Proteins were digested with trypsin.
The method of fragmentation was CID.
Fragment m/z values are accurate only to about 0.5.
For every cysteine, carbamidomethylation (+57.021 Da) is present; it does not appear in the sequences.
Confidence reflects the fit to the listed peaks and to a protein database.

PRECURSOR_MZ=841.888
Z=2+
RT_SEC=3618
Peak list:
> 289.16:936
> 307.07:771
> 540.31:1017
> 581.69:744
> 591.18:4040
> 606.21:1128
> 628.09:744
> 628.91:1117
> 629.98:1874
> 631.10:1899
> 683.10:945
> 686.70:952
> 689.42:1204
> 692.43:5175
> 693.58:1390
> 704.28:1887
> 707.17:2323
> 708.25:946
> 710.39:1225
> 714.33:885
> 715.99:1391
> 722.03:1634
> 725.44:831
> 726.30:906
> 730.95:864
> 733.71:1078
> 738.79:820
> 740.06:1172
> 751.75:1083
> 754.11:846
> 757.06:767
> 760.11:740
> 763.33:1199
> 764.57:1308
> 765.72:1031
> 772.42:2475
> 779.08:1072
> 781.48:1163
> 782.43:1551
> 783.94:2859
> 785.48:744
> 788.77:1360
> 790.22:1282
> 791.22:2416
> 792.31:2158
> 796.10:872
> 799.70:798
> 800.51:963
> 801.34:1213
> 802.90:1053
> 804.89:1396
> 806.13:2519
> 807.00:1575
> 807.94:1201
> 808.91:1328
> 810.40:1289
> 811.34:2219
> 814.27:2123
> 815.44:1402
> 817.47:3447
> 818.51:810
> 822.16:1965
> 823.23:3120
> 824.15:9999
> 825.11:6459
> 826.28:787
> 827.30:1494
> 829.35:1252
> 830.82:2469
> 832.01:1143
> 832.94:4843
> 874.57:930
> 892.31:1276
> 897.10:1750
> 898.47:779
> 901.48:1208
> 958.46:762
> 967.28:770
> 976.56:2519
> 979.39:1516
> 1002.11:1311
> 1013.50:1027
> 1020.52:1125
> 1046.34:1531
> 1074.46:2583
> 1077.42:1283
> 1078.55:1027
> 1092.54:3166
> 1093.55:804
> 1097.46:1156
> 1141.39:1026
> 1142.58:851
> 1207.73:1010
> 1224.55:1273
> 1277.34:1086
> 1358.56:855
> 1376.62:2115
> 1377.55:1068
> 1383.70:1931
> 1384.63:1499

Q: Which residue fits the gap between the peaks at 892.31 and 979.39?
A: A residue mass of 87.03, that of serine (S), matches the observed gap of 87.08.

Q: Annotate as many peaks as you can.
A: y2 +CQ 307.07, y5 +GQV 591.18, y6 +I 704.28, y7 +S 791.22, y10 +GAG 976.56, y11 +T 1077.42, y12 +F 1224.55, b5 606.21, b6 +T 707.17, b9 +GAG 892.31, b10 +S 979.39, b11 +I 1092.54, b14 +GQV 1376.62, y10-H2O 958.46, b8-H2O 817.47, b11-H2O 1074.46, b14-H2O 1358.56, p-H2O²⁺ 832.94, b6 isotope 708.25, b8-H2O isotope 818.51, y11 isotope 1078.55, b11 isotope 1093.55, b14 isotope 1377.55

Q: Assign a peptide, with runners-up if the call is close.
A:
1) ITDEFTGAGSIGQVCQ (confidence 99%)